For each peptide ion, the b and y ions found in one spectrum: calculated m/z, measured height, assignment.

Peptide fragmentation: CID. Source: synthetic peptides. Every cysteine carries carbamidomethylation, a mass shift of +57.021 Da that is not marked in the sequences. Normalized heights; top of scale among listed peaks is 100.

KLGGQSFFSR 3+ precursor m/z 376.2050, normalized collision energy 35
175.1190 <5> y1; 205.1133 <9> y3++; 242.1863 <7> b2; 242.6475 <5> b5++; 262.1510 <16> y2; 278.6476 <14> y4++
286.1635 <7> b6++; 322.1635 <9> y5++; 356.2292 <7> b4; 359.6978 <35> b7++; 409.2194 <100> y3; 433.2320 <7> b8++
443.2143 <5> y8++; 484.2878 <7> b5; 499.7563 <2> y9++; 556.2878 <12> y4; 571.3198 <12> b6; 643.3198 <7> y5
718.3882 <5> b7

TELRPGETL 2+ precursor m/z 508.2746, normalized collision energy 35
231.0975 <37> b2; 233.1496 <25> y2; 299.1714 <4> b5++; 327.6821 <5> b6++; 344.1816 <8> b3; 362.1922 <1> y3
392.2034 <3> b7++; 393.2294 <1> y7++; 419.2137 <1> y4; 442.7273 <67> b8++; 457.7507 <2> y8++; 500.2827 <100> b4
516.2664 <52> y5; 654.3569 <7> b6; 672.3675 <22> y6; 783.3995 <46> b7; 785.4516 <77> y7; 884.4472 <12> b8

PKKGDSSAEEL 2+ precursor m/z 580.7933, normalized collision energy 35
226.1550 <4> b2; 261.1445 <2> y2; 354.2500 <1> b3; 386.2034 <2> b8++; 450.7247 <14> b9++; 515.2460 <100> b10++
526.2984 <8> b5; 532.2669 <5> y10++; 548.2562 <8> y5; 613.3304 <2> b6; 635.2883 <3> y6; 700.3624 <3> b7
750.3152 <2> y7; 771.3995 <6> b8; 807.3367 <3> y8; 900.4421 <20> b9; 935.4316 <8> y9; 1029.4847 <3> b10